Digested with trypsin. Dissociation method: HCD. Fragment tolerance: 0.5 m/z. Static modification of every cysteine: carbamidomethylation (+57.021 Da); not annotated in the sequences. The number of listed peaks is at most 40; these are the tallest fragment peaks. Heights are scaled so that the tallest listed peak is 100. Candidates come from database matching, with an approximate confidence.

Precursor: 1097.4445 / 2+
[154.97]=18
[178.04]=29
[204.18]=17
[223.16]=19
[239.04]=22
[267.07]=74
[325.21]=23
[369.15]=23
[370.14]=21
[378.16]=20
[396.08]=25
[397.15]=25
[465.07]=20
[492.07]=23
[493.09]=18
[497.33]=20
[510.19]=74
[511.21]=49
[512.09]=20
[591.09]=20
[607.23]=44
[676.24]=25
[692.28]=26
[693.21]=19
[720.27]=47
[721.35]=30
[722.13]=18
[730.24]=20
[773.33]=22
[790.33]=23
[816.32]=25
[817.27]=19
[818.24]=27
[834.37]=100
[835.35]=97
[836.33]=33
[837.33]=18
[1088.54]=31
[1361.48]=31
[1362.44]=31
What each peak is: 267.07 = b2+, 396.08 = b3+, 510.19 = b4+, 607.23 = b5+, 720.27 = b6+, 834.37 = b7+, 378.16 = b3-H2O+, 492.07 = b4-H2O+, 816.32 = b7-H2O+, 239.04 = a2+, 692.28 = a6+, 1088.54 = parent-H2O++
Best match: HEENPINPGVDQCCTSSYS
Match confidence: probable
Modifications: only the fixed ones | Chemical formula: C88H132N26O36S2 | Error: +0.3 ppm | Cleavages seen: 6 of 18 | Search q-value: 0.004 | Measured neutral mass: 2192.874 Da | Cleavage: one end was not made by the enzyme